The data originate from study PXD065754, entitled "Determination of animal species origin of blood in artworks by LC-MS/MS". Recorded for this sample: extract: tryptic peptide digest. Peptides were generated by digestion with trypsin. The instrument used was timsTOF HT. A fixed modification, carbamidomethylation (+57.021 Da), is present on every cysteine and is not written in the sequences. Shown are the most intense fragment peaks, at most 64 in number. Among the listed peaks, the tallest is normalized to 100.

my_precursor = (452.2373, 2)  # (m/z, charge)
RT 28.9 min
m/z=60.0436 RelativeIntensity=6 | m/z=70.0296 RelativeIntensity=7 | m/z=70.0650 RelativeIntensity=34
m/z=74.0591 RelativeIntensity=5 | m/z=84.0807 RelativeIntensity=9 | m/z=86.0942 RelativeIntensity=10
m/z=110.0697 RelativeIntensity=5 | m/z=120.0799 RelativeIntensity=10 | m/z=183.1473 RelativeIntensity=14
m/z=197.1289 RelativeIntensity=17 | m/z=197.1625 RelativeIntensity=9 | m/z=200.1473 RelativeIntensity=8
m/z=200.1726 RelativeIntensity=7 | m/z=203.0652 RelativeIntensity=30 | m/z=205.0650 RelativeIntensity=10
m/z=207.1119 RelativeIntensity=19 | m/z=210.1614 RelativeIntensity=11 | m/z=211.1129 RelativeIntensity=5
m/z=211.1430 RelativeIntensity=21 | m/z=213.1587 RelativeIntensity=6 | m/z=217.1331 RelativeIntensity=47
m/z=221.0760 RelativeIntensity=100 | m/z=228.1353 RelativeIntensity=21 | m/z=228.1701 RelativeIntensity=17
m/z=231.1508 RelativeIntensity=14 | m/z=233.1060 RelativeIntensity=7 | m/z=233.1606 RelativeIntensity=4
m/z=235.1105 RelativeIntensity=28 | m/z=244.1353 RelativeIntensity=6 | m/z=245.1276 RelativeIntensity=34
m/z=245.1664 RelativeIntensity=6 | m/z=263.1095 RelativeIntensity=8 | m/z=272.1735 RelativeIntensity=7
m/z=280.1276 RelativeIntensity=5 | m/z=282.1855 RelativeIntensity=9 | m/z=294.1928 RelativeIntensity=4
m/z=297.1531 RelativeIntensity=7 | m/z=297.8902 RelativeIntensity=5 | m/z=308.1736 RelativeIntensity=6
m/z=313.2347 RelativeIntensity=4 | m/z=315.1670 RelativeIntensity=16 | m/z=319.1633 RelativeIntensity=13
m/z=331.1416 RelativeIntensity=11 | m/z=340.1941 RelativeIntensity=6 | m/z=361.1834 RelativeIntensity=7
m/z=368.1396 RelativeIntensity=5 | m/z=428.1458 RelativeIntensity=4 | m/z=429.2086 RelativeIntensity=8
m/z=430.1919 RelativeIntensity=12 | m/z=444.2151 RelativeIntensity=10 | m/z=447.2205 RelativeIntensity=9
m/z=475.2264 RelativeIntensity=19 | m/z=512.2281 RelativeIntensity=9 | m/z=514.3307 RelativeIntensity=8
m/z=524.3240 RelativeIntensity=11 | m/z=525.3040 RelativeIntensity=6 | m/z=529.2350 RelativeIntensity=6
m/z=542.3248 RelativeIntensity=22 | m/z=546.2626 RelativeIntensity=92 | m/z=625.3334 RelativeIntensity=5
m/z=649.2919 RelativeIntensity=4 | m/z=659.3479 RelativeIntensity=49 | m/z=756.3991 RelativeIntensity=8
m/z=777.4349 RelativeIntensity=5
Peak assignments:
ion	m/z
y3	361.18
y4	475.23
y5	546.26
y6	659.35
y7	756.40
b2	245.13
y5-NH3	529.24
a2	217.13
imm(P)	70.07
imm(F)	120.08
Plausible peptides:
1. FPIANGER [almost certain, 99%]
Modified residues: none
Calculated monoisotopic mass: 902.4610 Da
Precursor error: -1.1 ppm
Share of listed intensity explained: 33%
Bond coverage: 5 of 7
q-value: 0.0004
Observed mass: 902.460 Da
Peptide ends: one end was not made by the enzyme